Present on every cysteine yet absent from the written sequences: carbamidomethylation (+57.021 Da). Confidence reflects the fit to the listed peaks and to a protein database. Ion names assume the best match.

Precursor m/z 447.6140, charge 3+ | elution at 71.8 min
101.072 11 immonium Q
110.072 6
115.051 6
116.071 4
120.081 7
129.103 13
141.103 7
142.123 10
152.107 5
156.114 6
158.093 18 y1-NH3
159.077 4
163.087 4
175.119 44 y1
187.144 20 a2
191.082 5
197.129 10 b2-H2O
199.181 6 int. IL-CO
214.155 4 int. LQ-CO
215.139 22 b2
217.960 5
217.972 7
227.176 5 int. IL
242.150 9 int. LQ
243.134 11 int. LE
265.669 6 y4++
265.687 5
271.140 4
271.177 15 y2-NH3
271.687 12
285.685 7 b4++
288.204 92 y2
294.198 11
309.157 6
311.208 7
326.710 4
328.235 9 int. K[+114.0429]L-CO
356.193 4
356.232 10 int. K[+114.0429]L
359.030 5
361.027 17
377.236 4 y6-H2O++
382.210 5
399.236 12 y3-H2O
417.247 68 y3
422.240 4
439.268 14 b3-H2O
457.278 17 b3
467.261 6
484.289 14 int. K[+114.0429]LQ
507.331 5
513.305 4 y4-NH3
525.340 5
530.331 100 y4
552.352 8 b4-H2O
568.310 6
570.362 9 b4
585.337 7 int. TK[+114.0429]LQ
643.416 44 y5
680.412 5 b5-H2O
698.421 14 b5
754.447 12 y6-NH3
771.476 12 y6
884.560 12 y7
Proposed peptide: LTK[+114.0429]LQILELR
Confidence in the match: 0.99
PTMs: a diglycine remnant of ubiquitin on K3
Formula: C60H109N17O17
Monoisotopic mass: 1339.8187 Da
Intensity explained: 77%
Bonds covered: 8 of 9
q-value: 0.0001
Protein: Erbin (ERBIN, Q96RT1)

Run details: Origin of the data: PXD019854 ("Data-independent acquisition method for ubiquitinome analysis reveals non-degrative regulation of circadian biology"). Sample origin: Homo sapiens. The sample: strain: U2OS; material: cells; treatment: MG132 (proteasome inhibitor); dose: 10 µM; time: 4 h; medium: DMEM with 10% fetal bovine serum; extract: diGly (K-ε-GG) antibody enrichment; fraction: pool P2. Digestion of the proteins employed trypsin. The mass spectrometer used was Q Exactive, with HCD as the fragmentation method.